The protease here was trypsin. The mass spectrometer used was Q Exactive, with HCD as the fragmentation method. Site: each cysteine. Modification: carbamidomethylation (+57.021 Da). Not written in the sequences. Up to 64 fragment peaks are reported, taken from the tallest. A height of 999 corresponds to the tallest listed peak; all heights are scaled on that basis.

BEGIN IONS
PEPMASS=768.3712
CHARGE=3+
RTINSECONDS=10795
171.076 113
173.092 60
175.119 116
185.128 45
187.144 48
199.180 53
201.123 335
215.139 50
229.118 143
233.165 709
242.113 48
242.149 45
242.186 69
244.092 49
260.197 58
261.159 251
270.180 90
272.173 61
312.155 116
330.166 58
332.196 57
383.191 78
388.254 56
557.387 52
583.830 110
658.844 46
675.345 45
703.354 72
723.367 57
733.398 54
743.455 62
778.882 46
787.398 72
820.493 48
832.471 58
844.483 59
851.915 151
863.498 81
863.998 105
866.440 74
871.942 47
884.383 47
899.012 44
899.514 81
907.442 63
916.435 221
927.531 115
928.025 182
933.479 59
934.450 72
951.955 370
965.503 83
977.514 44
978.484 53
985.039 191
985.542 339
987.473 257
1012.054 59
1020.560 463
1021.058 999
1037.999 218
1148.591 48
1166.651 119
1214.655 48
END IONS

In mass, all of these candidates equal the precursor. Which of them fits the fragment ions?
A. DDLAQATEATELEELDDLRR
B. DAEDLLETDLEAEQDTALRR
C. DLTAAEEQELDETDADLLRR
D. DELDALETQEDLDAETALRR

Answer: C
Tally of matched b and y ions: 1 for A, 1 for B, 13 for C and 1 for D.

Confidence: 99%
Annotated peaks: {"y1": 175.119, "y4": 557.387, "y6": 743.455, "y11²⁺": 658.844, "y12²⁺": 723.367, "y13²⁺": 787.398, "y14²⁺": 851.915, "y15²⁺": 916.435, "y16²⁺": 951.955, "y17²⁺": 987.473, "y18²⁺": 1037.999, "b2": 229.118, "b3": 330.166, "y13-NH3²⁺": 778.882, "b3-H2O": 312.155, "b4-H2O": 383.191, "a2": 201.123}